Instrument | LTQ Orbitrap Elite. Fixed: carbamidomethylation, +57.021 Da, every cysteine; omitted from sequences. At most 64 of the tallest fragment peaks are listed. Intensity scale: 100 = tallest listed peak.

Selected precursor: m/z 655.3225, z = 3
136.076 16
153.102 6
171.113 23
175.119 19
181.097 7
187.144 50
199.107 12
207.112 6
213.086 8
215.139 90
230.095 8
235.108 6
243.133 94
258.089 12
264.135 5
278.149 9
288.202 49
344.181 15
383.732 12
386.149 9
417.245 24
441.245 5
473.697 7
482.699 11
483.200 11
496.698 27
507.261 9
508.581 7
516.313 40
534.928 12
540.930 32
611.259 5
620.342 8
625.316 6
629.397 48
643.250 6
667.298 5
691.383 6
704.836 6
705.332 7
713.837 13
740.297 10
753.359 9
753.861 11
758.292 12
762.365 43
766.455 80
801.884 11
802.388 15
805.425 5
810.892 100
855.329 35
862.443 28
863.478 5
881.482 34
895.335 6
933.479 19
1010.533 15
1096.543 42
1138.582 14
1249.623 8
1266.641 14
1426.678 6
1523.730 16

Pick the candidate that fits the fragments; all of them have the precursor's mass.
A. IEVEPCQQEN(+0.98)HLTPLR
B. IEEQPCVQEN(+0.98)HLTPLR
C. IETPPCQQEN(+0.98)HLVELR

Choice C, IETPPCQQEN(+0.98)HLVELR. Matching b and y ions: 3 for A, 3 for B and 18 for C.

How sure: confident
Matched peaks:
* 171.113 = int(TP-CO)
* 175.119 = y1
* 181.097 = int(TP-H2O)
* 199.107 = int(TP)
* 215.139 = a2
* 230.095 = int(PC-CO)
* 243.133 = b2
* 258.089 = int(PC)
* 288.202 = y2
* 344.181 = b3
* 383.732 = y6++
* 386.149 = int(PCQ)
* 417.245 = y3
* 483.200 = int(PPCQ)
* 516.313 = y4
* 540.930 = y13+++
* 611.259 = int(PPCQQ)
* 625.316 = y10-NH3++
* 629.397 = y5
* 643.250 = int(PCQQE)
* 704.836 = y11-H2O++
* 705.332 = y11-NH3++
* 713.837 = y11++
* 740.297 = int(PPCQQE)
* 753.359 = y12-H2O++
* 753.861 = y12-H2O++ iso1
* 762.365 = y12++
* 766.455 = y6
* 801.884 = y13-H2O++
* 802.388 = y13-H2O++ iso1
* 810.892 = y13++
* 863.478 = y7-H2O
* 881.482 = y7
* 1010.533 = y8
* 1138.582 = y9
* 1249.623 = y10-NH3
* 1266.641 = y10
* 1426.678 = y11
* 1523.730 = y12